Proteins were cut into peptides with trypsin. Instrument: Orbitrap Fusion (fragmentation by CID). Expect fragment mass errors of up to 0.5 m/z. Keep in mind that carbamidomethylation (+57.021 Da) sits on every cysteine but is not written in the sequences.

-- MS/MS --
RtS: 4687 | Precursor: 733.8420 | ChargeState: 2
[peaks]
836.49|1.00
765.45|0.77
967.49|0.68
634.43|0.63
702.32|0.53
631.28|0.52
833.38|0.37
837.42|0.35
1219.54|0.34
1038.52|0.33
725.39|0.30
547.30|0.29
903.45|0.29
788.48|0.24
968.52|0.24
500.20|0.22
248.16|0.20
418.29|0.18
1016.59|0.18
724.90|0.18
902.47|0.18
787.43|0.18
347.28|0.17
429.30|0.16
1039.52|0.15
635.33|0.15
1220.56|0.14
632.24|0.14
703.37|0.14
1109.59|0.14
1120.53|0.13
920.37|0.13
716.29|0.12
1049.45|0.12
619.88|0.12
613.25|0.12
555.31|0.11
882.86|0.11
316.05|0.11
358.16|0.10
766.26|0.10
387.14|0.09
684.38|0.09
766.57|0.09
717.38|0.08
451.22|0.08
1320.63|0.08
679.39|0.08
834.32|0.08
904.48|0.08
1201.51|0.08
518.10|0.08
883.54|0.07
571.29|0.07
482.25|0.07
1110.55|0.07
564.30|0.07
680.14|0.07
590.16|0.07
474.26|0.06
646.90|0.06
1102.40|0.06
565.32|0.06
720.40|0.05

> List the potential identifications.
* LDEAAMAMSEAVTK (0.99)

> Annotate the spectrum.
  248.16 y2
  347.28 y3
  358.16 b3
  418.29 y4
  429.30 b4
  482.25 b5-H2O
  500.20 b5
  547.30 y5
  555.31 y11(2+)
  613.25 b6-H2O
  619.88 y12(2+)
  631.28 b6
  632.24 b6 isotope
  634.43 y6
  635.33 y6 isotope
  684.38 b7-H2O
  702.32 b7
  703.37 b7 isotope
  724.90 prec-H2O(2+)
  765.45 y7
  766.26 y7 isotope
  833.38 b8
  834.32 b8 isotope
  836.49 y8
  837.42 y8 isotope
  902.47 b9-H2O
  920.37 b9
  967.49 y9
  968.52 y9 isotope
  1038.52 y10
  1039.52 y10 isotope
  1049.45 b10
  1102.40 b11-H2O
  1109.59 y11
  1110.55 y11 isotope
  1120.53 b11
  1201.51 b12-H2O
  1219.54 b12
  1320.63 b13

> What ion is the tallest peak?
The peak at m/z 836.49 is the ion y8, which here means the last 8 residues (AMSEAVTK), charge 1+.

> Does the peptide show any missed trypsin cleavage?
No, none.